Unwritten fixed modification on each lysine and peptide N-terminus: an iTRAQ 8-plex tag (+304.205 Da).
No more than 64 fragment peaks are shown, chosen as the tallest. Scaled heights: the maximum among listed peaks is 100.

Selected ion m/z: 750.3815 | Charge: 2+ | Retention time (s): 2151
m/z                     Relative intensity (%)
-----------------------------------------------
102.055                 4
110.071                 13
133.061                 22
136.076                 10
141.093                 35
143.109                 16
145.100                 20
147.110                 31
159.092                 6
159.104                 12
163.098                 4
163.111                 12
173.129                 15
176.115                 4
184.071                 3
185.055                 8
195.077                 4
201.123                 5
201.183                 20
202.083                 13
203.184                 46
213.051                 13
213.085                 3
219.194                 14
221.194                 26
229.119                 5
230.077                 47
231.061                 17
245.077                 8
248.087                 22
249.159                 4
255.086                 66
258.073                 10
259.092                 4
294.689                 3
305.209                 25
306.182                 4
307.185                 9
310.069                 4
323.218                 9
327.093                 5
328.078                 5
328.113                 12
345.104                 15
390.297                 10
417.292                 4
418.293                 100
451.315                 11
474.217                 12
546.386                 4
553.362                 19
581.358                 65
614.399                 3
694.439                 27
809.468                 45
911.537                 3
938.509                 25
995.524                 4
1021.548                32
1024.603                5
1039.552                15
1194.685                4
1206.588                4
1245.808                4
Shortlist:
1) LYIDETVNDN - high, 99%
Formula: C58[13C]7H102N15[15N]O24
Bond coverage: 8 of 9
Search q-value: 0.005
Peptide ends: one end was not made by the enzyme
Fragment assignments:
102.055	imm. E
133.061	y1+
136.076	imm. Y
173.129	internal-TV-CO
201.123	internal-TV
229.119	internal-ID
230.077	y2-H2O+
231.061	y2-NH3+
245.077	internal-DE
248.087	y2+
305.209	whole tag
345.104	y3-NH3+
390.297	a1+
418.293	b1+
553.362	a2+
581.358	b2+
694.439	b3+
809.468	b4+
938.509	b5+
1021.548	b6-H2O+
1039.552	b6+

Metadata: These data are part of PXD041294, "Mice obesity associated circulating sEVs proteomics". Sample conditions: organism: Mus musculus; strain: C57BL/6; material: circulating small extracellular vesicles from blood; extract: ultracentrifugation-purified small extracellular vesicles, tryptic peptides; diet: control diet and high fat diet samples mixed (iTRAQ). Digest: trypsin. These spectra were measured on Q Exactive.